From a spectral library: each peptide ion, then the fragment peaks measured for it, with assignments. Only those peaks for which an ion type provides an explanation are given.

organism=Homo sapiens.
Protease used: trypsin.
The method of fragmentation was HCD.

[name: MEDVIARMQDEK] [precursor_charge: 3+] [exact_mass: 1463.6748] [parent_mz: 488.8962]
mz intensity Annotation
104.053 1.00 Imm-M
129.102 0.66 y1-H2O+
258.144 0.63 y2-H2O+
276.155 0.61 y2+
233.095 0.57 a2+
602.802 0.53 y10++
667.324 0.53 y11++
147.112 0.45 y1+
130.086 0.34 y1-NH3+
545.287 0.25 y9++
261.090 0.24 b2+
187.107 0.23 int(DV-CO)
877.417 0.20 y7+
245.076 0.19 int(ED)
495.755 0.18 y8++
990.499 0.17 y8+
215.102 0.14 int(DV)
658.317 0.14 y11-H2O++
376.116 0.13 b3+
102.055 0.12 Imm-E
439.212 0.10 y7++
344.143 0.10 int(EDV)
101.071 0.09 Imm-Q
391.181 0.08 y3+
END
Certainty: very strong, 99%

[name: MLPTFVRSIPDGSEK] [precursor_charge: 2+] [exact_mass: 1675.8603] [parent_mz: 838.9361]
mz intensity Annotation
716.874 1.00 y13++
217.136 0.34 a2+
1432.742 0.24 y13+
632.288 0.23 y6+
420.208 0.22 y4+
129.102 0.19 y1-H2O+
147.113 0.18 y1+
1257.663 0.17 b11+
1045.587 0.14 b9+
707.866 0.10 y13-H2O++
829.932 0.09 parent-H2O++
245.131 0.08 b2+
130.086 0.07 y1-NH3+
258.144 0.07 y2-H2O+
120.081 0.07 Imm-F
199.108 0.05 int(PT)
201.124 0.05 int(SI)
276.156 0.05 y2+
1335.684 0.05 y12+
173.129 0.05 int(SI-CO)
1234.629 0.04 y11+
102.055 0.04 Imm-E
END
Certainty: very strong, 99%